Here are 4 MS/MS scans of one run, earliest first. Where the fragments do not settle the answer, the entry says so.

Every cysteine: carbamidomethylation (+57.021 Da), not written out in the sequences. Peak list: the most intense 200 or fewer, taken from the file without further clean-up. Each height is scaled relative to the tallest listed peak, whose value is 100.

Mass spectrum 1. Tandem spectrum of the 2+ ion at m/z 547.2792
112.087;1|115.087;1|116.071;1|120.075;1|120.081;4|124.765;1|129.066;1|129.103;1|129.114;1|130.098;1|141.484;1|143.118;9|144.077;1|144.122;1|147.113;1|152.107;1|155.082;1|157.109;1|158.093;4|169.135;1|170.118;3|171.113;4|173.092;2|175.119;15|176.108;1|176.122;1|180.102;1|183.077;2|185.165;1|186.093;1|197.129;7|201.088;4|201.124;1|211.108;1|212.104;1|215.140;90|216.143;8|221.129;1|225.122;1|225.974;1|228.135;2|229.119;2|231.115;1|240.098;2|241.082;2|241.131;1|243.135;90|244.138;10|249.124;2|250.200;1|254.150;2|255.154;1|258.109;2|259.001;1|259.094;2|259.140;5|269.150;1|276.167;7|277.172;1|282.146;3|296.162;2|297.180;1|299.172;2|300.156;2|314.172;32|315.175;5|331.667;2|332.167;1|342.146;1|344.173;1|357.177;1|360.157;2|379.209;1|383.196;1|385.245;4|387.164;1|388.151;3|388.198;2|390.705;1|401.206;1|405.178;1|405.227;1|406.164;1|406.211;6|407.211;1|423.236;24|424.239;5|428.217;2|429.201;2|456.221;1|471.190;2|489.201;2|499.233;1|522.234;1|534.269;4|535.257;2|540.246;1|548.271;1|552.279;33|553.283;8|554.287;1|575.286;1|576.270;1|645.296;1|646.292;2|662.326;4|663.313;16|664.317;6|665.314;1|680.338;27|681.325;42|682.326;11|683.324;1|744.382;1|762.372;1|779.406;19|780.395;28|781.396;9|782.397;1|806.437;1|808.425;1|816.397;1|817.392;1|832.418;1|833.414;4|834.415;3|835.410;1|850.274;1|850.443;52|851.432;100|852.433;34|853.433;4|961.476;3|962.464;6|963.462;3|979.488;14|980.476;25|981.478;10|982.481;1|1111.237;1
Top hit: IEAVQEFTR selected as M+1
Conf.: 65%
Alternatives: IEAVQ(deam)EFTR [25%]
Precursor neutral mass: 1092.544 Da (M+1 peak)
Ion assignments (top candidate): 243.135: b2; 215.140: a2; 850.443: y7; 552.279: y4; 314.172: b3; 680.338: y5; 423.236: y3; 779.406: y6; 663.313: y5-NH3; 175.119: y1; 979.488: y8; 244.138: b2 isotope; 143.118: internal-AV-CO; 553.283: y4 isotope; 216.143: a2 isotope; 276.167: y2; 962.464: y8-NH3; 406.211: y3-NH3; 664.317: y5-NH3 isotope; 424.239: y3 isotope; 259.140: y2-NH3; 315.175: b3 isotope; 662.326: y5-H2O; 171.113: internal-AV; 833.414: y7-NH3; 534.269: y4-H2O; 120.081: F immonium; 158.093: y1-NH3; 201.088: internal-EA; 961.476: y8-H2O; 834.415: y7-NH3 isotope; 963.462: y8-NH3 isotope; 282.146: internal-EAV-H2O; 300.156: internal-EAV; 331.667: y5-H2O²⁺; 183.077: internal-EA-H2O; 535.257: y4-NH3; 173.092: internal-EA-CO; 296.162: b3-H2O; 428.217: internal-EAVQ; 249.124: internal-FT; 299.172: internal-AVQ; 258.109: internal-QE; 228.135: internal-VQ; 240.098: internal-QE-H2O; 221.129: internal-FT-CO; 405.178: internal-QEF; 332.167: y5-H2O²⁺ isotope; 357.177: internal-VQE; 405.227: y3-H2O; 112.087: R-NH3 immonium; 407.211: y3-NH3 isotope; 231.115: internal-FT-H2O; 176.122: y1 isotope; 554.287: y4 2nd isotope; 387.164: internal-QEF-H2O; 665.314: y5-NH3 2nd isotope; 144.122: internal-AV-CO isotope; 225.122: b2-H2O; 157.109: y1-H2O; 277.172: y2 isotope; 129.114: R immonium

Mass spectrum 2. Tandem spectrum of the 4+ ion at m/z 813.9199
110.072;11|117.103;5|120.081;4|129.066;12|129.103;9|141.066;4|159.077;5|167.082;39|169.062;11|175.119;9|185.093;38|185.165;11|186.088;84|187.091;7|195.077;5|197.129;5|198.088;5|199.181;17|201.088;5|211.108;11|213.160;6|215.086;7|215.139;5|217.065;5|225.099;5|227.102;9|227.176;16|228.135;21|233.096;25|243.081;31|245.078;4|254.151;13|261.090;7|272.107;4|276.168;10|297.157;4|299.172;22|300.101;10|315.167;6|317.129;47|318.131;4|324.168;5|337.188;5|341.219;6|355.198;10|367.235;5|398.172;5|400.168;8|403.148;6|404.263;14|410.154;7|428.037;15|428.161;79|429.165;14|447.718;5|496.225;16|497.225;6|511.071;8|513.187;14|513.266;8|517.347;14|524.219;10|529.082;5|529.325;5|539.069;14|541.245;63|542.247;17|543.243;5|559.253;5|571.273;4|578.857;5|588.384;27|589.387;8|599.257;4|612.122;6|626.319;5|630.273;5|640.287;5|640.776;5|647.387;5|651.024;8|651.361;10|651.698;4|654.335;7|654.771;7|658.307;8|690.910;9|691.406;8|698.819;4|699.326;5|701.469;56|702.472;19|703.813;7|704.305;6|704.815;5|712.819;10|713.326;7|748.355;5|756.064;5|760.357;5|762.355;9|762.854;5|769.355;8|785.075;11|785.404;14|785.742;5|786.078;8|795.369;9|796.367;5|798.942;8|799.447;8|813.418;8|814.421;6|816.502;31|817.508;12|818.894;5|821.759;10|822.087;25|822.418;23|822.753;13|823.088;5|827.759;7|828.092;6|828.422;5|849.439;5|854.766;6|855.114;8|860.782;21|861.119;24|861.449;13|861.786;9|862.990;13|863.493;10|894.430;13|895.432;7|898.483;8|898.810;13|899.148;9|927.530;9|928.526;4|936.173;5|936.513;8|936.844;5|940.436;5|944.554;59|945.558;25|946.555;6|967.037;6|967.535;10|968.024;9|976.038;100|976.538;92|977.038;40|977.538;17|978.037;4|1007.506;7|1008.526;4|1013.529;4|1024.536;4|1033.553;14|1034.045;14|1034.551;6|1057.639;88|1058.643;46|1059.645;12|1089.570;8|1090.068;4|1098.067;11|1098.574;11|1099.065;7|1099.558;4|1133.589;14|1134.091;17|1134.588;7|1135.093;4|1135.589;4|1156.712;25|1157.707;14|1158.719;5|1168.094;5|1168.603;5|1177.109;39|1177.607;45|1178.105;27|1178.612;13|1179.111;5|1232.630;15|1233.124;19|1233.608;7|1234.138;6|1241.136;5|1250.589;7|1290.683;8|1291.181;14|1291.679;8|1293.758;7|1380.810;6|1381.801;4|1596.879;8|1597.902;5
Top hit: EMGQLIVQSAEDPEKSESHVIQDIALKTR selected as M+1
Conf.: 85%
Alternatives: something else [15%]
Precursor neutral mass: 3251.650 Da (M+1 peak) | Residues whose order the peaks leave open: E1-M2, G3-Q4, P13-E14, S16-E17
Ion assignments: 976.038: y17²⁺; 976.538: y17²⁺ isotope; 1057.639: y9; 186.088: internal-GQ; 428.161: b4-H2O; 541.245: b5-H2O; 944.554: y8; 701.469: y6; 317.129: internal-MGQ; 1058.643: y9 isotope; 1177.607: y21²⁺ isotope; 977.038: y17²⁺ 2nd isotope; 1177.109: y21²⁺; 816.502: y7; 243.081: b2-H2O; 588.384: y5; 1178.105: y21²⁺ 2nd isotope; 233.096: a2; 1156.712: y10; 945.558: y8 isotope; 861.119: y23³⁺ isotope; 299.172: internal-GQL; 860.782: y23³⁺; 228.135: internal-VQ; 702.472: y6 isotope; 1233.124: y22-NH3²⁺ isotope; 542.247: b5-H2O isotope; 199.181: internal-LI-CO; 977.538: y17²⁺ 3rd isotope; 1134.091: y20²⁺ isotope; 227.176: internal-LI; 1232.630: y22-NH3²⁺; 517.347: y4; 429.165: b4-H2O isotope; 404.263: y3; 1157.707: y10 isotope; 1291.181: y23²⁺ isotope; 785.404: y21³⁺ isotope; 1133.589: y20²⁺; 1034.045: y18²⁺ isotope; 1033.553: y18²⁺; 861.449: y23³⁺ 2nd isotope; 1178.612: y21²⁺ 3rd isotope; 862.990: y15²⁺; 898.810: y24³⁺ isotope; 817.508: y7 isotope; 1059.645: y9 2nd isotope; 1098.067: y19²⁺; 185.165: internal-IV-CO; 1098.574: y19²⁺ isotope; 110.072: H immonium; 785.075: y21³⁺; 863.493: y15²⁺ isotope; 355.198: internal-PEK; 300.101: b3-H2O; 651.361: y17³⁺ isotope; 276.168: y2; 967.535: y17-NH3²⁺; 861.786: y23³⁺ 3rd isotope; 690.910: y12²⁺; 927.530: y8-NH3; 227.102: internal-PE; 175.119: y1; 899.148: y24³⁺ 2nd isotope; 1089.570: y19-NH3²⁺; 1290.683: y23²⁺; 651.024: y17³⁺; 898.483: y24³⁺; 786.078: y21³⁺ 3rd isotope; 936.513: y25³⁺ isotope; 799.447: y14²⁺ isotope; 798.942: y14²⁺; 658.307: internal-PEKSES; 691.406: y12²⁺ isotope; 589.387: y5 isotope; 1291.679: y23²⁺ 2nd isotope; 1596.879: y14; 654.335: b6-H2O; 1134.588: y20²⁺ 2nd isotope; 827.759: y22³⁺; 187.091: internal-GQ isotope; 1293.758: y11; 261.090: b2; 403.148: internal-SAED; 967.037: y17-H2O²⁺; 1380.810: y12; 315.167: internal-VQS; 946.555: y8 2nd isotope; 341.219: internal-IVQ; 828.092: y22³⁺ isotope; 213.160: internal-IV; 1034.551: y18²⁺ 2nd isotope; 1168.094: y21-H2O²⁺; 578.857: y10²⁺; 337.188: internal-PEK-H2O; 699.326: b19³⁺; 225.099: internal-SH; 936.173: y25³⁺; 529.325: y9²⁺; 201.088: internal-AE; 785.742: y21³⁺ 2nd isotope; 828.422: y22³⁺ 2nd isotope; 936.844: y25³⁺ 2nd isotope; 1241.136: y22²⁺; 159.077: internal-SA; 756.064: y20³⁺; 559.253: b5; 647.387: y11²⁺; 324.168: internal-SHV; 1168.603: y21-H2O²⁺ isotope; 1158.719: y10 2nd isotope; 245.078: internal-ED; 297.157: internal-VQS-H2O; 651.698: y17³⁺ 2nd isotope; 318.131: internal-MGQ isotope; 571.273: internal-PEKSE; 1024.536: y18-H2O²⁺; 928.526: y8-NH3 isotope; 141.066: internal-SA-H2O; 1090.068: y19-NH3²⁺ isotope; 1135.093: y20²⁺ 3rd isotope

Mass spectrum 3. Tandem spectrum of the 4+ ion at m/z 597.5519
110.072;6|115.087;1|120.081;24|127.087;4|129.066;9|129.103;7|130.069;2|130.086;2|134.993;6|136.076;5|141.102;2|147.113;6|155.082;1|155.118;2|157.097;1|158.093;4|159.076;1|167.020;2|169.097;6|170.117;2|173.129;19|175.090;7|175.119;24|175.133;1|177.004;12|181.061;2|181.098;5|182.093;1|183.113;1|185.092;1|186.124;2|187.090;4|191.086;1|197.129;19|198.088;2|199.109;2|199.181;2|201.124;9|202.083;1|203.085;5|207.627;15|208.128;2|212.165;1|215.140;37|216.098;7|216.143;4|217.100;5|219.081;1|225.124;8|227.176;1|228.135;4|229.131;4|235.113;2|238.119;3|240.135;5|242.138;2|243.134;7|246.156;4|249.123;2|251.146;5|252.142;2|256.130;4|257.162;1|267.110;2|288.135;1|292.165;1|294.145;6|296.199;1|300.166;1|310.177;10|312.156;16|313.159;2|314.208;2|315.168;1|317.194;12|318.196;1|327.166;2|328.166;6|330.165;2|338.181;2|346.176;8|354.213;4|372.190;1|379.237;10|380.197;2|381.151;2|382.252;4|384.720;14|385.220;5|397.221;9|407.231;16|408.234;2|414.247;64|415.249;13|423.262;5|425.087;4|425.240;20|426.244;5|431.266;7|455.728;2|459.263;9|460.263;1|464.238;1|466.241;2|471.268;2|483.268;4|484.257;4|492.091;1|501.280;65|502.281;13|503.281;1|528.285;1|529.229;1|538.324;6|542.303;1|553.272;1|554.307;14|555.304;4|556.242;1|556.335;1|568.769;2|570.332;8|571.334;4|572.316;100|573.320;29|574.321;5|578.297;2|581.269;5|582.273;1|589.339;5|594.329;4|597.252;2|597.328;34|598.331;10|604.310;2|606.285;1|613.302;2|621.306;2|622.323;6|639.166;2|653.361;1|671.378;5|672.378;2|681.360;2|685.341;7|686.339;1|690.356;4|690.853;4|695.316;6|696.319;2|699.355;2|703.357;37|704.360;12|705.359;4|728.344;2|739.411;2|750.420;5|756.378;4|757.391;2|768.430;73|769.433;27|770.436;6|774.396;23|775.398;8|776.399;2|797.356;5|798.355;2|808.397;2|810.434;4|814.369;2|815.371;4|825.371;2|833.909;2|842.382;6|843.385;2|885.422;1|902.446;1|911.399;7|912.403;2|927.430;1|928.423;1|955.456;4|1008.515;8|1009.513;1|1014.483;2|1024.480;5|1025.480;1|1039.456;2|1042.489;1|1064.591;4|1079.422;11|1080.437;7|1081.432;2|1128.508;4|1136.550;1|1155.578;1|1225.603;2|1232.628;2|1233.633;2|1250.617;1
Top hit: EISLLNSIHENFSQAMASPAAR selected as M+1
Conf.: 90%
Precursor neutral mass: 2386.178 Da (M+1 peak) | Residues whose order the peaks leave open: E1-I2, N6-N11
Ion assignments: 572.316: y6; 501.280: y5; 414.247: y4; 703.357: y7; 215.140: a2; 573.320: y6 isotope; 175.119: y1; 120.081: F immonium; 774.396: y8; 425.240: b4-H2O; 173.129: internal-IS-CO; 312.156: b3-H2O; 207.627: y4²⁺; 554.307: y6-H2O; 415.249: y4 isotope; 502.281: y5 isotope; 317.194: y3; 704.360: y7 isotope; 397.221: y4-NH3; 201.124: internal-IS; 225.124: b2-H2O; 775.398: y8 isotope; 243.134: b2; 216.098: internal-SQ; 175.090: internal-AM-CO; 685.341: y7-H2O; 169.097: internal-PA; 538.324: b5-H2O; 110.072: H immonium; 574.321: y6 2nd isotope; 251.146: y5²⁺; 426.244: b4-H2O isotope; 240.135: internal-PAA; 203.085: internal-AM; 756.378: y8-H2O; 483.268: y5-H2O; 229.131: y2-NH3; 256.130: internal-ASP; 484.257: y5-NH3; 690.356: b12-H2O²⁺; 158.093: y1-NH3; 228.135: internal-LN; 705.359: y7 2nd isotope; 216.143: a2 isotope; 690.853: b12-H2O²⁺ isotope; 246.156: y2; 238.119: internal-ASP-H2O; 199.181: internal-LL-CO; 314.208: internal-ISL; 198.088: internal-SQ-H2O; 141.102: internal-PA-CO; 327.166: internal-ASPA; 1233.633: b11-H2O isotope; 381.151: internal-HEN; 699.355: b12²⁺; 1232.628: b11-H2O; 833.909: b15-NH3²⁺; 776.399: y8 2nd isotope; 242.138: y5-H2O²⁺; 313.159: b3-H2O isotope; 267.110: internal-HE; 380.197: internal-IHE; 338.181: internal-SIH; 208.128: y4²⁺ isotope; 330.165: b3; 902.446: y9; 202.083: internal-NS; 556.335: b5; 318.196: y3 isotope; 503.281: y5 2nd isotope; 1136.550: y11; 183.113: internal-IS-H2O; 686.339: y7-H2O isotope; 185.092: internal-SP; 157.097: internal-SP-CO; 227.176: internal-LL; 159.076: internal-AS; 315.168: internal-LNS; 296.199: internal-ISL-H2O; 300.166: y3-NH3; 885.422: y9-NH3

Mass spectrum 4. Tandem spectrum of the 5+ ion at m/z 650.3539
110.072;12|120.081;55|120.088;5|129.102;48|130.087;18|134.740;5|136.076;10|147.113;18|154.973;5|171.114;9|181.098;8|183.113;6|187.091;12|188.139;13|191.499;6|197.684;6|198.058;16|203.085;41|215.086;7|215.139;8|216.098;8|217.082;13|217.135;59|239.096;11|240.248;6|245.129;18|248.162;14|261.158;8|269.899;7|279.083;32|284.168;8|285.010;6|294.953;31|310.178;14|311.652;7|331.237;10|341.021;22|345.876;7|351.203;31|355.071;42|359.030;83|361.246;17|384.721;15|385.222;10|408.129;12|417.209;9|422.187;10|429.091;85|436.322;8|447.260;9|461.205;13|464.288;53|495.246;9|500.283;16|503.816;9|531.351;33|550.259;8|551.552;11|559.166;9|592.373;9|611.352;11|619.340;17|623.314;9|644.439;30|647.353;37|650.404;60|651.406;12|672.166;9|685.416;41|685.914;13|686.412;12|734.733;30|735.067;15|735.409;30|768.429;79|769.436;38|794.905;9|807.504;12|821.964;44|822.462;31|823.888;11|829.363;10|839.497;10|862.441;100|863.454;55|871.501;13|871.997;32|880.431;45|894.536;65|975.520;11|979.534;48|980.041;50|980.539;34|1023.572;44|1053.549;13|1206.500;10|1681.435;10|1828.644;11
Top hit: TREIFTNLAPFSEVSADGEKRVLNLEALK
Conf.: 90%
Precursor neutral mass: 3246.733 Da | Residues whose order the peaks leave open: T1-I4, T6-N7, P10-F11, S12-E13, S15-D17, G18-E19, K20-E26, A27-L28
Ion assignments: 862.441: b7; 120.081: F immonium; 980.041: y18²⁺ isotope; 129.102: y1-H2O; 979.534: y18²⁺; 821.964: y15²⁺; 685.416: y12²⁺; 647.353: b5; 980.539: y18²⁺ 2nd isotope; 822.462: y15²⁺ isotope; 734.733: y20³⁺; 147.113: y1; 130.087: y1-NH3; 500.283: b4; 735.067: y20³⁺ isotope; 461.205: internal-PFSE; 871.501: y16²⁺; 685.914: y12²⁺ isotope; 686.412: y12²⁺ 2nd isotope; 975.520: b8; 331.237: y3; 794.905: b14-NH3²⁺; 592.373: y10²⁺

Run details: This one is from Homo sapiens. Enzyme: trypsin. Tandem mass spectra were obtained by HCD.